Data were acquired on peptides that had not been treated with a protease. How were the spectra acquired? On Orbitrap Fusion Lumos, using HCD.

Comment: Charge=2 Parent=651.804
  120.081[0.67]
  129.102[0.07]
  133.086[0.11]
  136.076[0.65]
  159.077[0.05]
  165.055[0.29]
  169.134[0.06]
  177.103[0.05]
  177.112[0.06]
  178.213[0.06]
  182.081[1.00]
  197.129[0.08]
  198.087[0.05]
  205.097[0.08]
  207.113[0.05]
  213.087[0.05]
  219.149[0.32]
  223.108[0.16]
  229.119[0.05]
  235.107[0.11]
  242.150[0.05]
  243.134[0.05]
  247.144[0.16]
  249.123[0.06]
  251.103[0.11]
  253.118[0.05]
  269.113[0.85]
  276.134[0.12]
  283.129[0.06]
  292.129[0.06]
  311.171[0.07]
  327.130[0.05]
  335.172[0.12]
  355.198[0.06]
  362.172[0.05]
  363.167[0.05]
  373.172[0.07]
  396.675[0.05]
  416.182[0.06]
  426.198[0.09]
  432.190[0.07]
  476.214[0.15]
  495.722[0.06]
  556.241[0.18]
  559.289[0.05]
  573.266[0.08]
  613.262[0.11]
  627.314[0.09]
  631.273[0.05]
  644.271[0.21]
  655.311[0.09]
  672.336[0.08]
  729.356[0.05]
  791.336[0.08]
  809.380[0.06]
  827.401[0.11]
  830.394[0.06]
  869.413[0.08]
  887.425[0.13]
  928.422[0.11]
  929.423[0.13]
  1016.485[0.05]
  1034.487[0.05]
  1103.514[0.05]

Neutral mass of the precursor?
Using (m/z − 1.00728) × 2, the mass is 1301.593 Da.

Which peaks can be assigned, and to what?
Imm-F 120.081
Imm-Y 136.076
internal-GT 159.077
internal-PV-CO 169.134
internal-GF-CO 177.103
y1 182.081
internal-PV 197.129
internal-GF 205.097
internal-FS-CO 207.113
a2 219.149
internal-FS 235.107
b2 247.144
y2-H2O 251.103
y2 269.113
internal-GFS 292.129
internal-NPV 311.171
internal-DNP 327.130
internal-PVGT 355.198
b3 362.172
internal-GTGF 363.167
y3 416.182
internal-VDNP 426.198
b4 476.214
b5-NH3 556.241
internal-PVGTGF 559.289
b5 573.266
y6-H2O 613.262
y6 631.273
b6-NH3 655.311
b6 672.336
b7 729.356
y8-H2O 809.380
y8 827.401
b9-H2O 869.413
b9 887.425
b10-H2O 1016.485
b10 1034.487
b11-H2O 1103.514

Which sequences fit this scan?
- FVDNPVGTGFSY | 0.99

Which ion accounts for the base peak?
Peak at m/z 182.081, assigned y1: the last residue (Y), charge 1+.

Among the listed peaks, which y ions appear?
y1, y2, y3, y6 and y8.

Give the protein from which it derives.
Retinoid-inducible serine carboxypeptidase (SCPEP1, Q9HB40), residues 113 to 124.

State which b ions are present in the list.
b2, b3, b4, b5, b6, b7, b9 and b10.